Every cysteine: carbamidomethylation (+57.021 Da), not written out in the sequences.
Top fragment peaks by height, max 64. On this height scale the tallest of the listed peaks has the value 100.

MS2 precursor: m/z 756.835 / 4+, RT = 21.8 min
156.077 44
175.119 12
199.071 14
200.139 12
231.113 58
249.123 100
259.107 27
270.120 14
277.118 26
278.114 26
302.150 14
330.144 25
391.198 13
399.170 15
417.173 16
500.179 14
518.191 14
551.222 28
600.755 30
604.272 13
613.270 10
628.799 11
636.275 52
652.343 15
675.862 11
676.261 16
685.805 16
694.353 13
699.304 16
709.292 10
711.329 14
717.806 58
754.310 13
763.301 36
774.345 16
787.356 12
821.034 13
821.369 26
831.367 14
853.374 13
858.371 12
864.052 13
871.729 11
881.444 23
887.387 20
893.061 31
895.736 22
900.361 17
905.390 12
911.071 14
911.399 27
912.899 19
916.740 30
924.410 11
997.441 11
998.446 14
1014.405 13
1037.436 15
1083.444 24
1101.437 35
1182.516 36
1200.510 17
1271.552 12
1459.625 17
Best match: EFASENTNHAVYNLYAVSNHSGTTM(+15.99)GGH, probability 0.99
Modifications: oxidation on M25; Elemental formula: C128H186N38O46S; Theoretical neutral mass: 3023.3104 Da; Share of listed intensity explained: 66%; Species: Homo sapiens; Stretches of unproven order: E1-F2, N6-N8, H9-Y12, S21-M25
Fragment assignments: 156.077: y1; 270.120: y3; 763.301: y8; 900.361: y9; 1014.405: y10; 1101.437: y11; 551.222: y11^2; 600.755: y12^2; 1271.552: y13; 636.275: y13^2; 717.806: y14^2; 774.345: y15^2; 831.367: y16^2; 711.329: y20^3; 821.034: y23^3; 864.052: y24^3; 893.061: y25^3; 916.740: y26^3; 277.118: b2; 699.304: y8-64; 1037.436: y11-64; 604.272: y13-64^2; 685.805: y14-64^2; 709.292: y14-17^2; 259.107: b2-18; 330.144: b3-18; 417.173: b4-18; 1083.444: b10-18; 1182.516: b11-18; 1459.625: b13-18; 787.356: b14-17^2; 997.441: b18-17^2; 249.123: a2; 278.114: int YN; 391.198: int YNL; 821.369: y23^3+i

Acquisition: Sample from Homo sapiens. The sample: run type: fraction series; strain: Jurkat; material: cell lysate; extract: ubiquitinated peptides (COFRADIC enrichment); method: Q Exactive. The peptide ions were fragmented by HCD.